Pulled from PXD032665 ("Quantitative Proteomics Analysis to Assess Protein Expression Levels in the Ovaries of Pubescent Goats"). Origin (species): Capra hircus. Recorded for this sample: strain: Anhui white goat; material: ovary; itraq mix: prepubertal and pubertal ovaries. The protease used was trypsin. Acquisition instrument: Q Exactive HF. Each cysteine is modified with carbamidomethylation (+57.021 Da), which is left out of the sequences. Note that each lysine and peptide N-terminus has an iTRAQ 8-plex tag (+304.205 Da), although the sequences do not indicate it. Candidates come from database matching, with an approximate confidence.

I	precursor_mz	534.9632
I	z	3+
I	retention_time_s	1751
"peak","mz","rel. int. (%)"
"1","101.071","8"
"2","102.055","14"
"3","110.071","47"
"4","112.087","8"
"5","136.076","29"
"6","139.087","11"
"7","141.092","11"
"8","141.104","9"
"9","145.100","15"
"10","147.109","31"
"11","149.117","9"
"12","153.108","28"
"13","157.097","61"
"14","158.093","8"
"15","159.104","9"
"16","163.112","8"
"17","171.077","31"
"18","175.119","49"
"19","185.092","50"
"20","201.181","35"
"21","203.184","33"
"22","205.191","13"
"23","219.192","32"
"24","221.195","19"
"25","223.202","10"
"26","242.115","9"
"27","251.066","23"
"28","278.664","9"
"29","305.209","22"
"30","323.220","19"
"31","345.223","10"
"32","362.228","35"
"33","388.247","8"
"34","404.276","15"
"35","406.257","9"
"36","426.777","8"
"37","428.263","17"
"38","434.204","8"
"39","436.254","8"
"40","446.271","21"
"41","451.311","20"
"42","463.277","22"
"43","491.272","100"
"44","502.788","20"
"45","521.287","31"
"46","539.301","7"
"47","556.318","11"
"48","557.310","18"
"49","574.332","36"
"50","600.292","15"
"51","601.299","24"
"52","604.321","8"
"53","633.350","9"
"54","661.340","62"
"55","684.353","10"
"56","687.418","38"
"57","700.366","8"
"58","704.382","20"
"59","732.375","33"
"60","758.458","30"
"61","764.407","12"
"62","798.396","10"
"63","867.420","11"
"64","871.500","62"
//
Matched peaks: 175.119 [y1], 345.223 [y3], 446.271 [y4], 574.332 [y5], 687.418 [y6], 758.458 [y7], 871.500 [y8], 436.254 [y8++], 362.228 [b1], 491.272 [b2], 604.321 [b3], 661.340 [b4], 732.375 [b5], 158.093 [y1-NH3], 428.263 [y4-H2O], 556.318 [y5-H2O], 557.310 [y5-NH3], 278.664 [y5-H2O++], 463.277 [a2], 633.350 [a4], 704.382 [a5], 157.097 [internal AP[Oxidation]-CO], 171.077 [internal P[Oxidation]G], 185.092 [internal AP[Oxidation]], 242.115 [internal P[Oxidation]GA], 101.071 [Q immonium], 102.055 [E immonium], 112.087 [R-NH3 immonium]
Peptide: GEP[Oxidation]GAP[Oxidation]AIQTGIR
Est. probability: 0.75
Measured neutral mass: 1601.868 Da